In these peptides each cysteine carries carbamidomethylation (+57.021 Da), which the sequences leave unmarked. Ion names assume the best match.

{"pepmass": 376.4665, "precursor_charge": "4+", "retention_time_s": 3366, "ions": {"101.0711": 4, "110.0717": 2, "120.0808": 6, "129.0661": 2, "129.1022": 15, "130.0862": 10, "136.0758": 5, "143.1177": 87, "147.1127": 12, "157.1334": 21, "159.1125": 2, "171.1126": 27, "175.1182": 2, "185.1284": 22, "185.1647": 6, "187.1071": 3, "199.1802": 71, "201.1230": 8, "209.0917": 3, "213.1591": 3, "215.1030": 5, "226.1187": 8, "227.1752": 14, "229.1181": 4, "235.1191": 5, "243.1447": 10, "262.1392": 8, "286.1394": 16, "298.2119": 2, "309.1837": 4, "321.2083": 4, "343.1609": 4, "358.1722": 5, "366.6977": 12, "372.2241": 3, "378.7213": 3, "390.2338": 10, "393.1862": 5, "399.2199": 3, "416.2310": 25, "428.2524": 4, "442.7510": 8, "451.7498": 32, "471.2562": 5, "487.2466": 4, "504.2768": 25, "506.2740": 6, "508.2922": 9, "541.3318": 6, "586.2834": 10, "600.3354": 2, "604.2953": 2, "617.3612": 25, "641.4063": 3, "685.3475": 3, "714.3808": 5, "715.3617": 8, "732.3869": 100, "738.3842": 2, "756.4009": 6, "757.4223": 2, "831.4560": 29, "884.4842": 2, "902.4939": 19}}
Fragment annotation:
* 110.0717 = Imm-H
* 129.1022 = y1-H2O
* 130.0862 = y1-NH3
* 147.1127 = y1
* 159.1125 = y3++
* 235.1191 = b2
* 321.2083 = y6++
* 378.7213 = y7++
* 393.1862 = b4
* 442.7510 = y9++
* 506.2740 = b5
* 641.4063 = y6
Potential peptides:
1) PHSALLGADARPGLK [good, 90%]
Calculated mass: 1501.8365 Da | Error: +0.3 ppm | Matched intensity: 10% | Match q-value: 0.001 | From protein: LEM domain-containing protein 2 (Lemd2, Q6DVA0) | Residues: 180-194 | Taxon: Mus musculus | Observed mass: 1501.837 Da

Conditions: This one is from Mus musculus. Conditions of this sample: genotype: wild type; material: intestine; extract: integral membrane fraction (carbonate-extracted); time: adult. The digestion used trypsin.